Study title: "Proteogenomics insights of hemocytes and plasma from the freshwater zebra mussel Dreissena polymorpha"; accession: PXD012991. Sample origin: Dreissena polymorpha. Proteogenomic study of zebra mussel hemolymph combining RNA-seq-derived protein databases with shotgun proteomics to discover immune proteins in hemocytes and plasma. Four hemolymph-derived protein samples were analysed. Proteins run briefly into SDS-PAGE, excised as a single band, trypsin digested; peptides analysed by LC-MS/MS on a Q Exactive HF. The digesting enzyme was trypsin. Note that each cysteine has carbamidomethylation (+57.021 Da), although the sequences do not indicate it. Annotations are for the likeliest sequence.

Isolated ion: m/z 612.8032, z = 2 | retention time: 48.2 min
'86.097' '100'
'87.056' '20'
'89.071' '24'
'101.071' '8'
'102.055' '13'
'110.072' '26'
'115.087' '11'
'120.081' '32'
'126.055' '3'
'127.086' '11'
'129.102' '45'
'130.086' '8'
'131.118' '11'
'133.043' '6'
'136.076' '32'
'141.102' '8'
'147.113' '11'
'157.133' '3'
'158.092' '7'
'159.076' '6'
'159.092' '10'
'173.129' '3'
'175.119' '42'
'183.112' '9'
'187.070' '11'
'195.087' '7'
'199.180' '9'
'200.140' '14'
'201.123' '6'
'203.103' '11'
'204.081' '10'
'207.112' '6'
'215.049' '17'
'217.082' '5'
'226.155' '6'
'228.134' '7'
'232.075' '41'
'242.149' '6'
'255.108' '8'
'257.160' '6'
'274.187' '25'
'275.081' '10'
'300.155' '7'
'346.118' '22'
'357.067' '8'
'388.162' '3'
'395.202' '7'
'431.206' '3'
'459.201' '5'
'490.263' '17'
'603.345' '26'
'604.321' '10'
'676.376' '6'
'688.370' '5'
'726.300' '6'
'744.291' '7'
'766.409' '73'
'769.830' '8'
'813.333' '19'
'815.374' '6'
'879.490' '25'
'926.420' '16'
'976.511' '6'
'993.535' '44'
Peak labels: 175.119 (y_1), 274.187 (y_2), 490.263 (y_4), 603.345 (y_5), 766.409 (y_6), 879.490 (y_7), 993.535 (y_8), 232.075 (b_2), 346.118 (b_3), 459.201 (b_4), 158.092 (y_1-NH3), 257.160 (y_2-NH3), 976.511 (y_8-NH3), 204.081 (a_2), 431.206 (a_4), 173.129 (int LS-CO), 183.112 (int LS-H2O), 200.140 (int NI-CO), 201.123 (int LS), 217.082 (int SE), 228.134 (int NI), 275.081 (int CN), 388.162 (int CNI), 86.097 (imm L/I), 87.056 (imm N), 102.055 (imm E), 133.043 (imm C(cam)), 136.076 (imm Y)
Candidate: ACNIYLSEVR
Assignment confidence: 0.99
Lower-ranked matches: none close
Formula: C52H85N15O17S
Cleavages seen: 7 of 9
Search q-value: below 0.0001
Taxon: Dreissena polymorpha
Order not fixed by the main ion series: A1-C2, S7-E8